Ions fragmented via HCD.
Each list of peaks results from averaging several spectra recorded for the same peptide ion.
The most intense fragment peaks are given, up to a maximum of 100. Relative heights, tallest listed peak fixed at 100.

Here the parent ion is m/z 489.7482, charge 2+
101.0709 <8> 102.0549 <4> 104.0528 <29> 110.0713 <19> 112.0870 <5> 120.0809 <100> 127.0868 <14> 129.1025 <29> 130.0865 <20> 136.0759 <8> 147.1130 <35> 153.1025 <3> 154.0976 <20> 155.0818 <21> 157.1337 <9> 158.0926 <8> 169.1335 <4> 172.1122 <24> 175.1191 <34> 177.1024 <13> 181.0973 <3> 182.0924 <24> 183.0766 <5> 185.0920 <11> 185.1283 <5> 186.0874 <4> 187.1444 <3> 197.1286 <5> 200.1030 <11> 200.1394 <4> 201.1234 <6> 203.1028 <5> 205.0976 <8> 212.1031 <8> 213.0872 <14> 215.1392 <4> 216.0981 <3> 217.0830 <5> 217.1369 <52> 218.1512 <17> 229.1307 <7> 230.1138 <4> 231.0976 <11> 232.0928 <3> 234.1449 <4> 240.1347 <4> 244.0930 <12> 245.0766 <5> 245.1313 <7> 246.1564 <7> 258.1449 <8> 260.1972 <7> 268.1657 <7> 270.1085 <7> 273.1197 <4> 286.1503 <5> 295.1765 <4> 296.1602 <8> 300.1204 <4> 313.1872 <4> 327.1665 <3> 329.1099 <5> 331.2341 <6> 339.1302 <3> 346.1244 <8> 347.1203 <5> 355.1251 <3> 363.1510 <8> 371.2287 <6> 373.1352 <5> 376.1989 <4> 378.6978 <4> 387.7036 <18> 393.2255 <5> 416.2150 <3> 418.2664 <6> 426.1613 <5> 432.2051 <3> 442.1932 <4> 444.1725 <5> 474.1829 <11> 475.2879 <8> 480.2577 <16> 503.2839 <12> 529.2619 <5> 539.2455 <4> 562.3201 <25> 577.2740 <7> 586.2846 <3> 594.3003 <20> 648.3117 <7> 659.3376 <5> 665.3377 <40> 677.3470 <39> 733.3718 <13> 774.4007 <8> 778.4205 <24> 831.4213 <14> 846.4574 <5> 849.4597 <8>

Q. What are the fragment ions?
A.
147.1130,y1 +K
218.1512,y2 +A
331.2341,y3 +L
418.2664,y4 +S
475.2879,y5 +G
562.3201,y6 +S
677.3470,y7 +D
774.4007,y8 +P
387.7036,y8²⁺
831.4213,y9 +G
416.2150,y9²⁺
205.0976,b2 +FG
129.1025,y1-H2O
130.0865,y1-NH3
200.1394,y2-H2O
201.1234,y2-NH3
659.3376,y7-H2O
378.6978,y8-H2O²⁺
177.1024,a2
232.0928,internal SGS
240.1347,internal GSL-H2O
258.1449,internal GSL
270.1085,internal GPD
300.1204,internal PDS
347.1203,internal DSGS
444.1725,internal PDSGS
120.0809,immonium F

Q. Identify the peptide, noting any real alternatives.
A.
  FGPDSGSLAK	99%

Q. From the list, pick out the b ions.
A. b2.

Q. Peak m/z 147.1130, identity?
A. The m/z 147.1130 peak is y1, meaning the last residue (K), charge 1+.

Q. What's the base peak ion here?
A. What appears at m/z 120.0809 is immonium F, namely the immonium ion of phenylalanine.